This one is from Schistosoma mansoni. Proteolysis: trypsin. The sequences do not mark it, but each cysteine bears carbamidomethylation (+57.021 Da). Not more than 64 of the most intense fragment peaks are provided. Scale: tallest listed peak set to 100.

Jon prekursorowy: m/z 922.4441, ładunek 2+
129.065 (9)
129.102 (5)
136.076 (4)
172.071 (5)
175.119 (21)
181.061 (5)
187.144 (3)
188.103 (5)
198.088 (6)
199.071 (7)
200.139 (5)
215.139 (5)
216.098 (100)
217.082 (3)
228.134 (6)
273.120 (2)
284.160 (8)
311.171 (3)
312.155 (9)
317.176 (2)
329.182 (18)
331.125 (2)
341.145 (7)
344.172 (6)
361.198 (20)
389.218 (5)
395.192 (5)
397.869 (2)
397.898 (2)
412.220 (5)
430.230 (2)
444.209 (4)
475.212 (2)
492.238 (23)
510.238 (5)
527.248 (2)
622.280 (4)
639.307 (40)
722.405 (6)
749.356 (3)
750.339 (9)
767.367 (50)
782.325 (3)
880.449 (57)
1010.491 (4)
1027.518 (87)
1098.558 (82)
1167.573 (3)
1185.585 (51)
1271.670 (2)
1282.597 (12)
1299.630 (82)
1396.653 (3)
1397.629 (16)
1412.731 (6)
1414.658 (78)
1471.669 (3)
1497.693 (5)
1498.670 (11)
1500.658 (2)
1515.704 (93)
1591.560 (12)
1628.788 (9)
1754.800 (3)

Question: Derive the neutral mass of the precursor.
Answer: Taking the proton mass 1.00728 off the m/z and then multiplying by 2 gives 1842.874 Da.

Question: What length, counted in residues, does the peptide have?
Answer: It contains 15 residues.

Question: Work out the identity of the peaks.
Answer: 175.119 y_1 +R | 361.198 y_2 +W | 492.238 y_3 +M | 639.307 y_4 +F | 767.367 y_5 +Q | 880.449 y_6 +L | 1027.518 y_7 +F | 1098.558 y_8 +A | 1185.585 y_9 +S | 1299.630 y_10 +N | 1414.658 y_11 +D | 1515.704 y_12 +T | 1628.788 y_13 +L | 216.098 b_2 +TN | 329.182 b_3 +L | 430.230 b_4 +T | 344.172 y_2-NH3 | 475.212 y_3-NH3 | 622.280 y_4-NH3 | 750.339 y_5-NH3 | 1010.491 y_7-NH3 | 1167.573 y_9-H2O | 1282.597 y_10-NH3 | 1396.653 y_11-H2O | 1397.629 y_11-NH3 | 1497.693 y_12-H2O | 1498.670 y_12-NH3 | 749.356 y_12-H2O²⁺ | 198.088 b_2-H2O | 199.071 b_2-NH3 | 311.171 b_3-H2O | 312.155 b_3-NH3 | 412.220 b_4-H2O | 527.248 b_5-H2O | 188.103 a_2 | 187.144 LT-CO internal | 200.139 NL-CO internal | 215.139 LT internal | 217.082 TD internal | 228.134 NL internal | 273.120 NSA internal | 331.125 TDN internal | 389.218 FLQ internal | 444.209 NLTD internal

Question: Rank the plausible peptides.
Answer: TNLTDNSAFLQFMWR (very strong)

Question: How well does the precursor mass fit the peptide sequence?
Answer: From the calculated m/z, 922.4434, an error of +0.7 ppm follows.

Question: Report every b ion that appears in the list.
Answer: b2, b3 and b4.

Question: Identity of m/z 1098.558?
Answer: Peak at m/z 1098.558, assigned y_8: the last 8 residues (AFLQFMWR), charge 1+.